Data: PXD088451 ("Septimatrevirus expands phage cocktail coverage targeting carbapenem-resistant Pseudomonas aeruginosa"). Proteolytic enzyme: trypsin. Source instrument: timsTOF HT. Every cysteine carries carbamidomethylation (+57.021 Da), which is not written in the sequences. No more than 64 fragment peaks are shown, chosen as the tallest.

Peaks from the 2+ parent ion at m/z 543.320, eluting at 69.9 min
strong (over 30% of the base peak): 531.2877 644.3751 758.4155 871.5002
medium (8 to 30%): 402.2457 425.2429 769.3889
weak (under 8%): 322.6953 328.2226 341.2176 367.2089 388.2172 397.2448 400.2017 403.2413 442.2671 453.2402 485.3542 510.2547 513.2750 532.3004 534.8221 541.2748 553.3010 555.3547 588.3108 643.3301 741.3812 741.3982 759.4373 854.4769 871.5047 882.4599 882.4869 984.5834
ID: TLLNIEGLGR (99%)
Mods: none
Elemental formula: C47H84N14O15
Intensity explained: 85%
Precursor neutral mass: 1084.625 Da
Ions assigned: {"402.2457": "y4", "531.2877": "y5", "644.3751": "y6", "758.4155": "y7", "871.5002": "y8", "984.5834": "y9", "328.2226": "b3", "442.2671": "b4", "555.3547": "b5", "513.2750": "y5-H2O", "741.3812": "y7-NH3", "854.4769": "y8-NH3", "425.2429": "b4-NH3", "341.2176": "internal LLN"}